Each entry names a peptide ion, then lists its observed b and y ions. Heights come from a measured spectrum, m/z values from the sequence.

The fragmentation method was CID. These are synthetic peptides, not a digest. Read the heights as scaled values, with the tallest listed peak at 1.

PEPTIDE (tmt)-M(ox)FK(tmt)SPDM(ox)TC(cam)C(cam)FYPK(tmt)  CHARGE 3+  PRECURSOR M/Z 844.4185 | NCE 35
> 376.276 | 0.17 <y1>
> 377.206 | 0.06 <b1>
> 441.270 | 0.04 <b3++>
> 472.249 | 0.06 <y5++>
> 473.328 | 0.90 <y2>
> 484.786 | 0.08 <b4++>
> 524.274 | 0.03 <b2>
> 552.264 | 0.02 <y6++>
> 590.825 | 1.00 <b6++>
> 636.392 | 0.30 <y3>
> 664.343 | 0.07 <b7++>
> 714.867 | 0.09 <b8++>
> 733.819 | 0.01 <y9++>
> 782.346 | 0.13 <y10++>
> 783.460 | 0.22 <y4>
> 794.882 | 0.15 <b9++>
> 825.862 | 0.04 <y11++>
> 874.898 | 0.05 <b10++>
> 881.532 | 0.02 <b3>
> 943.491 | 0.16 <y5>
> 948.432 | 0.37 <b11++>
> 968.564 | 0.05 <b4>
> 1004.491 | 0.04 <y12++>
> 1029.964 | 0.31 <b12++>
> 1065.617 | 0.01 <b5>
> 1078.490 | 0.19 <b13++>
> 1103.521 | 0.12 <y6>
> 1180.644 | 0.05 <b6>
> 1204.569 | 0.05 <y7>
> 1351.605 | 0.42 <y8>
> 1428.727 | 0.01 <b8>
> 1563.684 | 0.03 <y10>
> 1650.716 | 0.02 <y11>

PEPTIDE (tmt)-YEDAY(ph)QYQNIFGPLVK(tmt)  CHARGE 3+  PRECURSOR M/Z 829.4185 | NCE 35
> 343.244 | 0.13 <y4++>
> 371.755 | 0.03 <y5++>
> 376.276 | 0.68 <y1>
> 445.289 | 0.10 <y6++>
> 475.344 | 0.19 <y2>
> 501.831 | 0.06 <y7++>
> 558.853 | 0.03 <y8++>
> 588.428 | 0.06 <y3>
> 622.882 | 0.03 <y9++>
> 637.303 | 0.03 <b3>
> 685.481 | 0.68 <y4>
> 704.414 | 0.06 <y10++>
> 708.340 | 0.03 <b4>
> 742.502 | 1.00 <y5>
> 768.443 | 0.06 <y11++>
> 889.571 | 0.90 <y6>
> 951.370 | 0.06 <b5>
> 1002.655 | 0.06 <y7>
> 1047.511 | 0.03 <y15++>
> 1079.428 | 0.13 <b6>
> 1242.492 | 0.10 <b7>
> 1370.550 | 0.10 <b8>
> 1484.593 | 0.06 <b9>
> 1597.677 | 0.10 <b10>
> 1744.746 | 0.03 <b11>
> 1801.767 | 0.03 <b12>

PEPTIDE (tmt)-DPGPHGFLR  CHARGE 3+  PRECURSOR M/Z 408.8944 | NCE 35
> 175.119 | 0.01 <y1>
> 315.180 | 0.01 <y5++>
> 345.197 | 1.00 <b1>
> 363.706 | 0.04 <y6++>
> 392.217 | 0.03 <y7++>
> 440.743 | 0.52 <y8++>
> 492.293 | 0.03 <y4>

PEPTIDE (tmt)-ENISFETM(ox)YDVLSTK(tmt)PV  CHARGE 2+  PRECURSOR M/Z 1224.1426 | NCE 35
> 359.213 | 0.02 <b1>
> 473.256 | 0.08 <b2>
> 572.397 | 0.08 <y3>
> 586.340 | 0.12 <b3>
> 625.863 | 0.06 <y9++>
> 673.372 | 0.18 <b4>
> 760.477 | 0.22 <y5>
> 820.440 | 0.10 <b5>
> 873.561 | 0.21 <y6>
> 887.960 | 0.01 <y13++>
> 949.483 | 0.27 <b6>
> 972.629 | 0.33 <y7>
> 1050.531 | 0.13 <b7>
> 1087.656 | 0.11 <y8>
> 1117.077 | 1.00 <b15++>
> 1165.603 | 0.07 <b16++>
> 1197.566 | 0.08 <b8>
> 1250.719 | 0.11 <y9>
> 1360.629 | 0.04 <b9>
> 1397.755 | 0.03 <y10>
> 1475.656 | 0.18 <b10>
> 1498.802 | 0.08 <y11>
> 1574.725 | 0.08 <b11>
> 1627.845 | 0.04 <y12>
> 1687.809 | 0.10 <b12>
> 1774.913 | 0.06 <y13>
> 1861.945 | 0.07 <y14>
> 1875.888 | 0.02 <b14>
> 1975.030 | 0.01 <y15>

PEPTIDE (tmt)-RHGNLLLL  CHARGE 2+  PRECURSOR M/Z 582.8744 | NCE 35
> 245.186 | 0.02 <y2>
> 347.701 | 0.08 <b4++>
> 386.271 | 0.04 <b1>
> 390.242 | 0.16 <y7++>
> 404.243 | 0.24 <b5++>
> 460.785 | 0.91 <b6++>
> 517.327 | 1.00 <b7++>
> 523.330 | 0.02 <b2>
> 694.395 | 0.02 <b4>
> 779.477 | 0.04 <y7>
> 807.479 | 0.03 <b5>
> 920.563 | 0.08 <b6>

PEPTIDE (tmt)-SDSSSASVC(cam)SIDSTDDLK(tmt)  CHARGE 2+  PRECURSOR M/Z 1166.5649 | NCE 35
> 376.276 | 0.10 <y1>
> 432.229 | 0.22 <b2>
> 489.360 | 0.60 <y2>
> 519.261 | 0.04 <b3>
> 604.387 | 0.37 <y3>
> 606.293 | 0.08 <b4>
> 693.325 | 0.11 <b5>
> 719.414 | 0.07 <y4>
> 764.362 | 0.16 <b6>
> 820.461 | 0.06 <y5>
> 851.394 | 0.26 <b7>
> 907.493 | 1.00 <y6>
> 950.463 | 0.23 <b8>
> 950.954 | 0.05 <y16++>
> 1022.520 | 0.30 <y7>
> 1110.494 | 0.16 <b9>
> 1135.604 | 0.14 <y8>
> 1197.526 | 0.09 <b10>
> 1222.636 | 0.17 <y9>
> 1310.610 | 0.13 <b11>
> 1382.667 | 0.27 <y10>
> 1425.636 | 0.85 <b12>
> 1481.735 | 0.10 <y11>
> 1512.669 | 0.04 <b13>
> 1568.768 | 0.17 <y12>
> 1613.716 | 0.02 <b14>
> 1639.805 | 0.06 <y13>
> 1726.837 | 0.06 <y14>
> 1728.743 | 0.25 <b15>
> 1813.869 | 0.04 <y15>
> 1843.770 | 0.41 <b16>
> 1900.901 | 0.18 <y16>
> 1956.854 | 0.06 <b17>

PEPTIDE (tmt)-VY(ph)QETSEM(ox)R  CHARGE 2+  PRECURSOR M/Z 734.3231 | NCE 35
> 269.618 | 0.02 <y4++>
> 322.154 | 0.51 <y2>
> 329.239 | 0.22 <b1>
> 448.693 | 0.02 <y7++>
> 451.197 | 0.11 <y3>
> 538.229 | 0.31 <y4>
> 570.207 | 0.10 <y8++>
> 572.268 | 0.24 <b2>
> 639.277 | 0.62 <y5>
> 700.327 | 0.33 <b3>
> 768.319 | 0.10 <y6>
> 829.369 | 0.91 <b4>
> 896.378 | 0.09 <y7>
> 930.417 | 0.20 <b5>
> 1017.449 | 0.08 <b6>
> 1139.407 | 0.32 <y8>
> 1146.492 | 1.00 <b7>
> 1293.527 | 0.30 <b8>

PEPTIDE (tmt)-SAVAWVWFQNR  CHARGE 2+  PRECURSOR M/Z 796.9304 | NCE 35
> 289.162 | 0.08 <y2>
> 317.202 | 0.23 <b1>
> 375.688 | 0.05 <y5++>
> 388.239 | 0.43 <b2>
> 417.220 | 0.04 <y3>
> 487.308 | 0.62 <b3>
> 558.345 | 0.68 <b4>
> 564.289 | 0.21 <y4>
> 603.314 | 0.04 <y9++>
> 744.424 | 1.00 <b5>
> 750.368 | 0.59 <y5>
> 843.493 | 0.78 <b6>
> 849.437 | 0.39 <y6>
> 1029.572 | 0.34 <b7>
> 1035.516 | 0.68 <y7>
> 1106.553 | 0.86 <y8>
> 1176.640 | 0.17 <b8>
> 1205.621 | 0.34 <y9>
> 1276.659 | 0.25 <y10>
> 1304.699 | 0.08 <b9>
> 1418.742 | 0.19 <b10>

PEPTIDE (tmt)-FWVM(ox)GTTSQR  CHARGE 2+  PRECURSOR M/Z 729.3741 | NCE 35
> 303.178 | 0.20 <y2>
> 377.239 | 1.00 <b1>
> 390.210 | 0.13 <y3>
> 491.257 | 0.16 <y4>
> 541.258 | 0.03 <y9++>
> 563.318 | 0.81 <b2>
> 592.305 | 0.13 <y5>
> 649.326 | 0.65 <y6>
> 662.386 | 0.96 <b3>
> 796.362 | 0.33 <y7>
> 809.422 | 0.36 <b4>
> 866.443 | 0.12 <b5>
> 895.430 | 0.43 <y8>
> 967.491 | 0.19 <b6>
> 1068.539 | 0.10 <b7>
> 1081.510 | 0.68 <y9>
> 1155.571 | 0.07 <b8>
> 1283.629 | 0.20 <b9>

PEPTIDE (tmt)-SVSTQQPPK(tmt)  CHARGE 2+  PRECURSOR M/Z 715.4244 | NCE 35
> 317.202 | 0.08 <b1>
> 376.276 | 0.55 <y1>
> 416.271 | 0.12 <b2>
> 473.328 | 0.14 <y2>
> 503.303 | 0.10 <b3>
> 507.793 | 0.01 <y7++>
> 557.327 | 0.03 <y8++>
> 570.381 | 0.91 <y3>
> 604.350 | 0.13 <b4>
> 698.440 | 0.47 <y4>
> 732.409 | 0.21 <b5>
> 826.498 | 0.04 <y5>
> 860.468 | 1.00 <b6>
> 927.546 | 0.08 <y6>
> 957.520 | 0.07 <b7>
> 1014.578 | 0.17 <y7>
> 1054.573 | 0.02 <b8>
> 1113.646 | 0.06 <y8>

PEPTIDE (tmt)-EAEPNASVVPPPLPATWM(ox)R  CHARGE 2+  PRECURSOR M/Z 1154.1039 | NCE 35
> 359.213 | 0.02 <b1>
> 430.250 | 0.02 <b2>
> 559.292 | 0.21 <b3>
> 770.388 | 0.03 <b5>
> 777.371 | 0.03 <y6>
> 841.425 | 0.05 <b6>
> 928.457 | 0.09 <b7>
> 1027.526 | 0.24 <b8>
> 1084.561 | 0.05 <y9>
> 1126.594 | 1.00 <b9>
> 1181.614 | 0.60 <y10>
> 1223.647 | 0.03 <b10>
> 1280.682 | 0.07 <y11>
> 1379.750 | 0.02 <y12>
> 1466.782 | 0.03 <y13>
> 1530.837 | 0.02 <b13>
> 1748.915 | 0.09 <y16>

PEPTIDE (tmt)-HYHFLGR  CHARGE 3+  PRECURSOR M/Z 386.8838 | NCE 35
> 175.119 | 0.05 <y1>
> 232.140 | 0.08 <y2>
> 246.650 | 0.02 <y4++>
> 265.650 | 0.01 <b2++>
> 315.180 | 0.42 <y5++>
> 334.179 | 0.43 <b3++>
> 345.224 | 0.42 <y3>
> 367.229 | 0.32 <b1>
> 396.711 | 0.08 <y6++>
> 407.714 | 0.18 <b4++>
> 464.256 | 0.05 <b5++>
> 492.293 | 1.00 <y4>
> 530.292 | 0.40 <b2>
> 629.352 | 0.06 <y5>
> 667.351 | 0.06 <b3>

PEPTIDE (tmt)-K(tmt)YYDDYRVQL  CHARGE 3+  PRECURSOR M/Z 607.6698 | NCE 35
> 294.218 | 0.02 <b1++>
> 375.749 | 0.03 <b2++>
> 457.281 | 0.04 <b3++>
> 514.794 | 0.22 <b4++>
> 515.330 | 0.13 <y4>
> 536.259 | 0.02 <y8++>
> 572.308 | 1.00 <b5++>
> 653.840 | 0.02 <b6++>
> 678.393 | 0.55 <y5>
> 731.890 | 0.02 <b7++>
> 781.424 | 0.01 <b8++>
> 793.420 | 0.09 <y6>
> 845.454 | 0.01 <b9++>
> 908.447 | 0.02 <y7>
> 1071.510 | 0.01 <y8>
> 1234.574 | 0.01 <y9>